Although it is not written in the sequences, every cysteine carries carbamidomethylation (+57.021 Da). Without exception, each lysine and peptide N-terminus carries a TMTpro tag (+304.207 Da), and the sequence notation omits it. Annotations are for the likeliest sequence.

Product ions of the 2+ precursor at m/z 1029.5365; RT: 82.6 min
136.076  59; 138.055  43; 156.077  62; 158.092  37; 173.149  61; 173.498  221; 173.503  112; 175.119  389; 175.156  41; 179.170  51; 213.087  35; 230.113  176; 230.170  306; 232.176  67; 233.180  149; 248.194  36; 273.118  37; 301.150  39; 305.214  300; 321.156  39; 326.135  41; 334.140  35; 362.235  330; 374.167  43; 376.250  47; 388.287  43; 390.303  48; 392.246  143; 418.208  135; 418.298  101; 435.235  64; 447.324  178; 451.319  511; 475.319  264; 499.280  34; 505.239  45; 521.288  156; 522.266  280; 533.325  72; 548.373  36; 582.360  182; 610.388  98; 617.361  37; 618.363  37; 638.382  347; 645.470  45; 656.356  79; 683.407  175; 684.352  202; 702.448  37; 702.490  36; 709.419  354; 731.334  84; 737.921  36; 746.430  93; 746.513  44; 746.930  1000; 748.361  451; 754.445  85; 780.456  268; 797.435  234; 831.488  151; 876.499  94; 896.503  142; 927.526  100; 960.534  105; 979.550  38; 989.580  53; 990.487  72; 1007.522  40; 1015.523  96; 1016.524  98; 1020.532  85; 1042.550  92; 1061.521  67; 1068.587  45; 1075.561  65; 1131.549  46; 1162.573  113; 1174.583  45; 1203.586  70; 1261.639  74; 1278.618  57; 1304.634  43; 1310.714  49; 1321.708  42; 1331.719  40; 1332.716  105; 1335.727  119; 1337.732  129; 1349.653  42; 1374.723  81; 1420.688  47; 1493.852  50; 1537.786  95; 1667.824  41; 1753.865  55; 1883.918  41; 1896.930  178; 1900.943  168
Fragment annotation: {"y1": 175.119, "y3": 435.235, "y4": 522.266, "y6": 748.361, "y8": 990.487, "y9": 1061.521, "y10": 1162.573, "y11": 1261.639, "y12": 1374.723, "y13": 1537.786, "b1": 392.246, "b2": 521.288, "b3": 684.352, "b4": 797.435, "b5": 896.503, "b7": 1068.587, "b9": 1310.714, "y1-NH3": 158.092, "y2-NH3": 321.156, "y3-NH3": 418.208, "y4-NH3": 505.239, "y6-NH3": 731.334, "a3": 656.356, "precursor-H2O^2+": 1020.532, "imm Y": 136.076, "tag ion": 305.214}
Call: SEYLVTALEPESPYR (confidence 0.99)
Modifications: only the fixed ones
Mass error: -2.8 ppm
Explained intensity: 30%
From protein: Leucine-rich repeat transmembrane protein FLRT3 (Flrt3, B1H234)
Location: 462-476
Measured neutral mass: 2057.058 Da
Stretches of unproven order: L8-E9, P10-E11, P13-Y14

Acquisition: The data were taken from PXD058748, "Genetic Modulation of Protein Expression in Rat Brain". The biological material was derived from Rattus norvegicus. Experimental condition: material: whole brain. Enzyme used for proteolysis: trypsin. Run on Orbitrap Fusion, fragmented with HCD.